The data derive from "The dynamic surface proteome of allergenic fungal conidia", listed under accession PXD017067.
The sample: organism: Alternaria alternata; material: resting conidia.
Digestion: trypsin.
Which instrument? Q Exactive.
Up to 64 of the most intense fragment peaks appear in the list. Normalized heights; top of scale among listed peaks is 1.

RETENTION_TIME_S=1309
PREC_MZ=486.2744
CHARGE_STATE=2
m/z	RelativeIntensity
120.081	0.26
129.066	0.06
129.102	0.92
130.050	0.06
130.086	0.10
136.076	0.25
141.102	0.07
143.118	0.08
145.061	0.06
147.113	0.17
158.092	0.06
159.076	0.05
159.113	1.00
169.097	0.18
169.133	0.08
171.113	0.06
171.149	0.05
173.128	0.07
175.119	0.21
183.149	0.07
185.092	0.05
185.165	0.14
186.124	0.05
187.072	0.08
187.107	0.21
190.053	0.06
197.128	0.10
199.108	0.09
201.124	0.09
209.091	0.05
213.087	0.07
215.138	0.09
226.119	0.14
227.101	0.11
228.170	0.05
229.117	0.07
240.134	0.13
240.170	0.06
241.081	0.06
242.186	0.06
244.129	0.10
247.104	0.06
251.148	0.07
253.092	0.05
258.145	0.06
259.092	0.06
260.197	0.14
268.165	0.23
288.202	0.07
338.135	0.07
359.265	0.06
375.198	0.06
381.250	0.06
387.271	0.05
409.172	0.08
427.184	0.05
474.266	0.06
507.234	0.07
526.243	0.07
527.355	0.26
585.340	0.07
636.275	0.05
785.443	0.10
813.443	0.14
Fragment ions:
y_1-H2O 129.102
y_1-NH3 130.086
y_1 147.113
a_2 159.113
b_2-H2O 169.097
b_2 187.107
y_2-H2O 242.186
y_2 260.197
int PAV 268.165
y_3 359.265
int PAVL 381.250
b_4-H2O 427.184
y_5 527.355
y_7 785.443
Candidates:
* SVEEPAVLK (99%)
Mass error: +0.8 ppm | Intensity explained: 46% | Observed mass: 970.534 Da | Peptide ends: one end was not made by the enzyme | Order taken from the database: S1-V2, P5-A6